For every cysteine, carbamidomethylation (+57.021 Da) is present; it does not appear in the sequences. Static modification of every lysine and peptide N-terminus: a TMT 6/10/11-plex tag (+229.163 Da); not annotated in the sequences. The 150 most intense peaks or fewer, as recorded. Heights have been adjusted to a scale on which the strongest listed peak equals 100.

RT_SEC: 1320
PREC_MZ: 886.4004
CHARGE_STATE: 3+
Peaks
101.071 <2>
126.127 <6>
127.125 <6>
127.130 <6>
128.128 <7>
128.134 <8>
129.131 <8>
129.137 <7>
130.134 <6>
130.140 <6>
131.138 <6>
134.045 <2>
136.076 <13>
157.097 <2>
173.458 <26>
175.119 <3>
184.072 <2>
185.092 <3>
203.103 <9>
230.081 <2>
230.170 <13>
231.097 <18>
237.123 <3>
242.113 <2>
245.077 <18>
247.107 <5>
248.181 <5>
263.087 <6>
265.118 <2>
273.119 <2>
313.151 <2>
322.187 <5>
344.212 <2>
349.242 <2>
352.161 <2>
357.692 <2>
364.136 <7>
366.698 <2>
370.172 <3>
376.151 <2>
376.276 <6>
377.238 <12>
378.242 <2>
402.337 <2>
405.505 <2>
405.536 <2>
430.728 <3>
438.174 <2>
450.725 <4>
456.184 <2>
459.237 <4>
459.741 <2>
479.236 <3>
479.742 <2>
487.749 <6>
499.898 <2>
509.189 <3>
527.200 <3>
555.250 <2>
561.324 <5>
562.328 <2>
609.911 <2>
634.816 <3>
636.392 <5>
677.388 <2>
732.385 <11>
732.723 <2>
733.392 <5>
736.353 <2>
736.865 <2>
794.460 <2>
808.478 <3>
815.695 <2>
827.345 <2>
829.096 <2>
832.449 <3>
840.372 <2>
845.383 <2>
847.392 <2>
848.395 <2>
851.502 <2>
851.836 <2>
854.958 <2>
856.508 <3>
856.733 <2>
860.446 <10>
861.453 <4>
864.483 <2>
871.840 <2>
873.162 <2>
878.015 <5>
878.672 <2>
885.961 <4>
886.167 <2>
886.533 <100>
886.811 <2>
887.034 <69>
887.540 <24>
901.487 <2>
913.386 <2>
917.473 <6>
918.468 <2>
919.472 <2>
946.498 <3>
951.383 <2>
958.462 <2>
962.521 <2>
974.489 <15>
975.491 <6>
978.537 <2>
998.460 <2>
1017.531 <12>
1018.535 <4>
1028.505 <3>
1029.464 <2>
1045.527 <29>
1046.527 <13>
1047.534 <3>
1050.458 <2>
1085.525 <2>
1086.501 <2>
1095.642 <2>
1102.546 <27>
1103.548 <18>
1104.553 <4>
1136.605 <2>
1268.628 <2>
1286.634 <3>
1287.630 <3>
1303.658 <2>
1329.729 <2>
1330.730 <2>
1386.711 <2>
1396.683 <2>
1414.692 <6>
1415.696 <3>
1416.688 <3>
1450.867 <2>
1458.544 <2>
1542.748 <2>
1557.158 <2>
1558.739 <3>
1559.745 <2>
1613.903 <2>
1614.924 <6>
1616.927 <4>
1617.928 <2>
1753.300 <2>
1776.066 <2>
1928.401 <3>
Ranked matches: {"FPSGNQGGAGPSQGSGGGTGGSVYTED": "near certain"}
Mods: only the fixed ones
Formula: C107[13C]4H166N31[15N]O44
Theoretical neutral mass: 2656.1840 Da
Share of listed intensity explained: 50%
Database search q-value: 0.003
Protein's organism: Homo sapiens
Neutral mass: 2656.179 Da
Peptide ends: one end was not made by the enzyme
Order not fixed by the main ion series: P2-S3, G4-N5, P11-S12, G14-S15, G16-T19, G20-V23
Explained peaks: y1 134.05; y2 263.09; y3 364.14; y4 527.20; y8 827.35; b1 377.24; b3 561.32; b5 732.39; b6 860.45; b7 917.47; b8 974.49; b9 1045.53; b10 1102.55; b12 1286.63; b13 1414.69; b15 1558.74; y2-H2O 245.08; y4-H2O 509.19; b9-NH3 1028.51; b10-NH3 1085.53; b12-H2O 1268.63; b13-H2O 1396.68; a1 349.24; a6 832.45; a8 946.50; a9 1017.53; internal-PS-CO 157.10; internal-PS 185.09; internal-TE-CO 203.10; internal-TE 231.10; internal-YT-CO 237.12; internal-PSG 242.11; internal-YT-H2O 247.11; internal-YT 265.12; internal-SQG 273.12; internal-PSQ 313.15; internal-GPSQ 370.17; imm Q 101.07; imm Y 136.08; cleaved tag 230.17; reporter 126.13; reporter 127.13; reporter 127.13; reporter 128.13; reporter 128.13; reporter 129.13; reporter 129.14; reporter 130.13; reporter 130.14; reporter 131.14; b1 isotope 378.24; b3 isotope 562.33; b5 isotope 733.39; b6 isotope 861.45; b7 isotope 918.47; b7 2nd isotope 919.47; b8 isotope 975.49; a9 isotope 1018.54; b9 isotope 1046.53; b9 2nd isotope 1047.53; b10 isotope 1103.55; b10 2nd isotope 1104.55; b12 isotope 1287.63; b13 isotope 1415.70; b13 2nd isotope 1416.69; b15 isotope 1559.75

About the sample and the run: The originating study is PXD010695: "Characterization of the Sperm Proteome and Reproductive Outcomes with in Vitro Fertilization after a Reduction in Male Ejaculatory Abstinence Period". Sample from Homo sapiens. Sample details: material: sperm from semen; clinical group: normal. Proteolysis: trypsin. Data were collected with HCD fragmentation on Orbitrap Fusion.